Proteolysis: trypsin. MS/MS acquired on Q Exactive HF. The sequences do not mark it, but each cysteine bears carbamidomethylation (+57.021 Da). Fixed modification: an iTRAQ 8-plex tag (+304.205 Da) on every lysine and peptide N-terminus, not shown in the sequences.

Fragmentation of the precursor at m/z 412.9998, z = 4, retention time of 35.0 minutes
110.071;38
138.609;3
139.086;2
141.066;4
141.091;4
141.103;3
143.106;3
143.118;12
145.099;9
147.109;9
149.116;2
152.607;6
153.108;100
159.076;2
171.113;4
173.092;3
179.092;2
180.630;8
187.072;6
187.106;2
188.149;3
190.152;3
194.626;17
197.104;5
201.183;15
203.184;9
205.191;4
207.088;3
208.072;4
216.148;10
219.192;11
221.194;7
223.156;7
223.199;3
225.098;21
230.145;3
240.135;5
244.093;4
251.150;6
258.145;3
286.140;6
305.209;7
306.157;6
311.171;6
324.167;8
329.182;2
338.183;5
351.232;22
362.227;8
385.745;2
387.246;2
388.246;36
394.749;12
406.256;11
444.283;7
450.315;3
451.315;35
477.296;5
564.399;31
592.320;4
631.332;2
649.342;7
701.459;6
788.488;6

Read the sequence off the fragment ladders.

Since the precursor at m/z 412.9998 has charge 4+, its neutral mass is 1647.970 Da.

y ions read from the C-terminal end; the starting point is water plus a proton (19.018):
y1 451.315: +432.297 = K(+304.21)
y2 564.399: +113.084 = L/I
y3 701.459: +137.060 = H
y4 788.488: +87.029 = S
What is left from the last y ion to MH+: 860.49 = residues not identified by this step

b ladder, starting at 1.007 for a proton, read from the N-terminus:
b1 406.256: +405.249 = T with the terminal +304.21
b2 477.296: +71.040 = A
b3 592.320: +115.024 = D
b4 649.342: +57.022 = G

Between the cleavages of b 649.342 and y 788.488, by the precursor mass: 212.15 = a gap that may be L/I + V (this step gives no order)

Result: TADG<gap 212.15>SHLK, incomplete where a mass is shown. I and L are not distinguished.

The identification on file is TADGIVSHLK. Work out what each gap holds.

212.15 = IV (calculated 212.152)
The peptide's calculated mass is 1647.977 Da.

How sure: 0.99
Explained peaks: 451.315 [y1], 564.399 [y2], 701.459 [y3], 351.232 [y3++], 788.488 [y4], 394.749 [y4++], 444.283 [y5++], 406.256 [b1], 477.296 [b2], 592.320 [b3], 649.342 [b4], 385.745 [y4-H2O++], 631.332 [b4-H2O], 244.093 [internal ADG], 286.140 [internal DGI], 306.157 [internal VSH-H2O], 324.167 [internal VSH], 110.071 [immonium H], 305.209 [cleaved tag]